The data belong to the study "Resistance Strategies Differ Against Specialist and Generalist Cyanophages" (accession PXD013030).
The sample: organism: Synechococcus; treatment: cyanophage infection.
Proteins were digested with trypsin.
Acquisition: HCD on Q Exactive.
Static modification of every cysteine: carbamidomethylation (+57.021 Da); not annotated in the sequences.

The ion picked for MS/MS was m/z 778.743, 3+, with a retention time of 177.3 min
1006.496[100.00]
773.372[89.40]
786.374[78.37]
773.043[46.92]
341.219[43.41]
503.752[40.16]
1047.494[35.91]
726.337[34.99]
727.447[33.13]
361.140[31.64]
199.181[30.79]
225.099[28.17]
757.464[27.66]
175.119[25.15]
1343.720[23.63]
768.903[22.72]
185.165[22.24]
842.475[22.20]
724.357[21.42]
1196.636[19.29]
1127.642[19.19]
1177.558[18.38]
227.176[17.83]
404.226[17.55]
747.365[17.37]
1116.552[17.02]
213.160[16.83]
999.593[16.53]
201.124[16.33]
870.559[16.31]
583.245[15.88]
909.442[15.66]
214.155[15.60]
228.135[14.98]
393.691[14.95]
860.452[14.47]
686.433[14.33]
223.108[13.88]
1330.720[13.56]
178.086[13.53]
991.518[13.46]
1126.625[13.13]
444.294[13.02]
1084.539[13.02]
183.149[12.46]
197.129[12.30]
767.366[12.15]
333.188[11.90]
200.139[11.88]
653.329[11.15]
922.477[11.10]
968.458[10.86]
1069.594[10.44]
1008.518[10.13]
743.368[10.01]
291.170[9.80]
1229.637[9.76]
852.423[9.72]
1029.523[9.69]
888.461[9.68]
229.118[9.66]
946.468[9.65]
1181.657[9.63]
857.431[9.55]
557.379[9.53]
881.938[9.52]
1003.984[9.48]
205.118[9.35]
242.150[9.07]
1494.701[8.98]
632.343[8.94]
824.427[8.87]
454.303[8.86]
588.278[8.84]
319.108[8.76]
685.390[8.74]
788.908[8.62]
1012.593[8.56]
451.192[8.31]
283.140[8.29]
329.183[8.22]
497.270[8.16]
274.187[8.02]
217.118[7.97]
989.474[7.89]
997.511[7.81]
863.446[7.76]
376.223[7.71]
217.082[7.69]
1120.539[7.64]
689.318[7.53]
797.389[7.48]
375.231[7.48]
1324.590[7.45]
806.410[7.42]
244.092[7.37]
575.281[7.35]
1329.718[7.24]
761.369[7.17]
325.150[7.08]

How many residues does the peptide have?
The peptide has 23 residues.

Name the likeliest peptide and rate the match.
IINITSVVGLM[+15.9949]GNPGQANYSAAK (prob. 0.99)

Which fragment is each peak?
ion	m/z
y4	376.223
y6	653.329
y7	724.357
y8	852.423
y9	909.442
y10	1006.496
y10^2	503.752
y11	1120.539
y12	1177.558
y13	1324.590
y15	1494.701
y16^2	797.389
y20^2	997.511
b2	227.176
b3	341.219
b4	454.303
y2-H2O	200.139
y2-NH3	201.124
y10-NH3	989.474
a2	199.181
internal-PGQ	283.140
internal-M[+15.9949]GN	319.108
internal-NIT	329.183

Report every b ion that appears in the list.
b2, b3 and b4.

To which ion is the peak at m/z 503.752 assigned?
The signal at m/z 503.752 is annotated y10^2: the last 10 residues (PGQANYSAAK), charge 2+.